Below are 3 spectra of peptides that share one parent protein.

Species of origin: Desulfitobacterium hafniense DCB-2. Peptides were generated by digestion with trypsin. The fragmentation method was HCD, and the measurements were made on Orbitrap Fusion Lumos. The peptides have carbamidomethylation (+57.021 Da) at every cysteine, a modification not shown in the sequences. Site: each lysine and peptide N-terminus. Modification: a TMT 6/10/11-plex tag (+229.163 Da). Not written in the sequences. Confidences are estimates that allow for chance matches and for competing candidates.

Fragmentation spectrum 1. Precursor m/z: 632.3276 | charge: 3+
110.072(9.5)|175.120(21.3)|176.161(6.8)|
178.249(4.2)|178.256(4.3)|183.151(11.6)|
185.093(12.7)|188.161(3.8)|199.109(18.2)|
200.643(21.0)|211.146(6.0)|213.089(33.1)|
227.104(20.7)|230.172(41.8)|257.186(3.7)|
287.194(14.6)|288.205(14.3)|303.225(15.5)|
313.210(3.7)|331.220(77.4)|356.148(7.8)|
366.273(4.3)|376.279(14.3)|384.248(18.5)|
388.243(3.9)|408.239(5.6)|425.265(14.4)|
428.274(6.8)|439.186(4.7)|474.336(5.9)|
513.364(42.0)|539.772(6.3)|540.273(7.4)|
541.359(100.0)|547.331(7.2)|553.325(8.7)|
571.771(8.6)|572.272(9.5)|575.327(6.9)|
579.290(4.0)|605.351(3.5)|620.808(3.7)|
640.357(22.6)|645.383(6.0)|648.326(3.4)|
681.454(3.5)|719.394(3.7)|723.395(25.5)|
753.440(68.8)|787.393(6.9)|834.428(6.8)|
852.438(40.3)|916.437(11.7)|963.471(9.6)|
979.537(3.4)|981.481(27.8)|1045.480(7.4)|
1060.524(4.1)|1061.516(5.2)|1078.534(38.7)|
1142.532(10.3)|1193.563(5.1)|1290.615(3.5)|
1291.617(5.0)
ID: TPIPDPEQ[Deamidated]M[Oxidation]SQHIR
Assignment confidence: 0.99
Ions assigned: 175.12 (y1), 288.21 (y2), 425.27 (y3), 553.33 (y4), 640.36 (y5), 787.39 (y6), 916.44 (y7), 1045.48 (y8), 1142.53 (y9), 571.77 (y9^2), 331.22 (b1), 428.27 (b2), 541.36 (b3), 753.44 (b5), 979.54 (b7), 408.24 (y3-17), 723.40 (y6-64), 852.44 (y7-64), 981.48 (y8-64), 1078.53 (y9-64), 539.77 (y9-64^2), 1193.56 (y10-64), 1290.62 (y11-64), 303.23 (a1), 513.36 (a3), 183.15 (internal PI-28), 185.09 (internal PD-28), 199.11 (internal PE-28), 211.15 (internal PI), 213.09 (internal PD), 227.10 (internal PE), 356.15 (internal PEQ[Deamidated]), 439.19 (internal PDPE), 110.07 (imm. H), 230.17 (cleaved tag), 540.27 (y9-64^2 isotope), 572.27 (y9^2 isotope), 1291.62 (y11-64 isotope)

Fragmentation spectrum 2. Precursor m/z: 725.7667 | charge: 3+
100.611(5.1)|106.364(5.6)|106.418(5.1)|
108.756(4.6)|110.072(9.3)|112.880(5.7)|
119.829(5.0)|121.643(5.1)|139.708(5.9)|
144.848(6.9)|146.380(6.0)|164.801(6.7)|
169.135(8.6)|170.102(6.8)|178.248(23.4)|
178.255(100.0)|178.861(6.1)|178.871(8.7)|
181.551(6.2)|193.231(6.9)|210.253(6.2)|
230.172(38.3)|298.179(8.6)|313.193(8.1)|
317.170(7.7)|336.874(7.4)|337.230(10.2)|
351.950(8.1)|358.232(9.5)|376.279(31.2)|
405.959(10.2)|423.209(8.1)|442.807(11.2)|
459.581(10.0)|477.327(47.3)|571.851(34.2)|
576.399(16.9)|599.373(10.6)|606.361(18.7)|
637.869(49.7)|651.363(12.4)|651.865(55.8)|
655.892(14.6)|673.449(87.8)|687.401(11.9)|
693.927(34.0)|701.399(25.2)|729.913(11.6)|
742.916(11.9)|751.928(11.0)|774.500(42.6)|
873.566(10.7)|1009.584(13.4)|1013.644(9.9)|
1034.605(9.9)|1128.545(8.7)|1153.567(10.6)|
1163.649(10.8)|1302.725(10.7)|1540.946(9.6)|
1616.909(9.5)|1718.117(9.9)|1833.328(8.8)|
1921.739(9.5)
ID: TKPVEECVTPVTK
Assignment confidence: 0.99
Ions assigned: 376.28 (y1), 477.33 (y2), 576.40 (y3), 673.45 (y4), 337.23 (y4^2), 774.50 (y5), 873.57 (y6), 442.81 (b4^2), 1013.64 (b5), 571.85 (b6^2), 1302.73 (b7), 651.87 (b7^2), 701.40 (b8^2), 751.93 (b9^2), 742.92 (b9-18^2), 298.18 (internal VTP), 230.17 (cleaved tag)

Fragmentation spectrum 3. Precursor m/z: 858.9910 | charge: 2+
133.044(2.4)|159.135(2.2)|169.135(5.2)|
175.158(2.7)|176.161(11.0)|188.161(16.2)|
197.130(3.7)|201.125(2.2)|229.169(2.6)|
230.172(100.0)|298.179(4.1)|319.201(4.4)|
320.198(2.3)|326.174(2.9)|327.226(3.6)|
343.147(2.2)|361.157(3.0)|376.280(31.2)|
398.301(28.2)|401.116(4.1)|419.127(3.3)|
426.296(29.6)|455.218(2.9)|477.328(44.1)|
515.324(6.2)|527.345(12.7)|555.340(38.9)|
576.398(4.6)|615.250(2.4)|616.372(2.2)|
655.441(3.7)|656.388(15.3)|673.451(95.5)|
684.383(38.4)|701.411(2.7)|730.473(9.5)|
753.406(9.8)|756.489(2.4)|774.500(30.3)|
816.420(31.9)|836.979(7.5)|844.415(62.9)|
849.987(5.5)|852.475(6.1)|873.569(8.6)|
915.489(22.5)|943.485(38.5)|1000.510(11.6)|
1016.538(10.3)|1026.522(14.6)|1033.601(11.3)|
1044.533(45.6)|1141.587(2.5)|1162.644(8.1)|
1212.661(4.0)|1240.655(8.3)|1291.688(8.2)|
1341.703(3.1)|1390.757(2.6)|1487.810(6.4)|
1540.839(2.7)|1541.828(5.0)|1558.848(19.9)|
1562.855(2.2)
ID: PVEECVTPVTK
Assignment confidence: 0.99
Ions assigned: 376.28 (y1), 477.33 (y2), 576.40 (y3), 673.45 (y4), 774.50 (y5), 873.57 (y6), 1033.60 (y7), 1162.64 (y8), 1291.69 (y9), 1390.76 (y10), 327.23 (b1), 426.30 (b2), 555.34 (b3), 684.38 (b4), 844.42 (b5), 943.49 (b6), 1044.53 (b7), 1141.59 (b8), 1240.66 (b9), 1341.70 (b10), 655.44 (y4-18), 756.49 (y5-18), 1026.52 (b7-18), 398.30 (a2), 527.35 (a3), 656.39 (a4), 816.42 (a5), 915.49 (a6), 1016.54 (a7), 1212.66 (a9), 849.99 (parent-18^2), 169.14 (internal PV-28), 197.13 (internal PV), 201.13 (internal VT), 298.18 (internal VTP), 343.15 (internal CVT-18), 361.16 (internal CVT), 401.12 (internal EEC-18), 419.13 (internal EEC), 133.04 (imm. C(cam)), 230.17 (cleaved tag)

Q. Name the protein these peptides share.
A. 3-chloro-4-hydroxyphenylacetate reductive dehalogenase (cprA, P81594).

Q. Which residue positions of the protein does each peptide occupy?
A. TPIPDPEQMSQHIR (150-163), TKPVEECVTPVTK (197-209), PVEECVTPVTK (199-209).

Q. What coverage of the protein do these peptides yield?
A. The covered part amounts to 27 of 445 residues (6%).